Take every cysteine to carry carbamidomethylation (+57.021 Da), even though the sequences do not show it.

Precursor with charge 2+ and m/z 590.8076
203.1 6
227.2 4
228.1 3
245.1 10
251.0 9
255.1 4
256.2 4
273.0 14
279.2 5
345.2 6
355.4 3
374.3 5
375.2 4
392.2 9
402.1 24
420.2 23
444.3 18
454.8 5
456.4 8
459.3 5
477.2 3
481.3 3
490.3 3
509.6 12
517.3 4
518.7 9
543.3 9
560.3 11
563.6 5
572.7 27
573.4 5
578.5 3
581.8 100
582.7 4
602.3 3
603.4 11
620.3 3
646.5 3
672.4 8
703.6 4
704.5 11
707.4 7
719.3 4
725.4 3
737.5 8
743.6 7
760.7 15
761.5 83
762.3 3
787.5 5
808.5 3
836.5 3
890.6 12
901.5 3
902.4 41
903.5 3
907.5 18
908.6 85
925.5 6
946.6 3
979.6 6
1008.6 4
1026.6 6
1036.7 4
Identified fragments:
y2 +TK[+8.0142] 256.2
y3 +V 355.4
y4 +T 456.4
y5 +F 603.4
y6 +T 704.5
y7 +G 761.5
y8 +F 908.6
y8²⁺ 454.8
y9 +A 979.6
y9²⁺ 490.3
y10 +G 1036.7
y10²⁺ 518.7
b4 273.0
b5 +F 420.2
b6 +G 477.2
b8 +TF 725.4
b10 +TV 925.5
b11 +T 1026.6
y7-H2O 743.6
y8-H2O 890.6
b4-H2O 255.1
b5-H2O 402.1
b6-H2O 459.3
b7-H2O 560.3
b8-H2O 707.4
b9-H2O 808.5
b10-H2O 907.5
b11-H2O 1008.6
a4 245.1
a5 392.2
parent-H2O²⁺ 581.8
y7 iso1 762.3
Peptide: GSGAFGTFTVTK[+8.0142]
Probability: 0.99
Elemental formula: C47[13C]6H81N11[15N]2O17
Share of listed intensity explained: 68%
Bonds covered: 10 of 11
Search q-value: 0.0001

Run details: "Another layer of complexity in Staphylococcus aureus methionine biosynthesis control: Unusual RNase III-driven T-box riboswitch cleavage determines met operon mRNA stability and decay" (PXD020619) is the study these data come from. Sample species: Staphylococcus aureus subsp. aureus str. Newman. Protein cleavage by trypsin. Ions fragmented via CID. Fragment masses are of low resolution, good to about 0.5 m/z.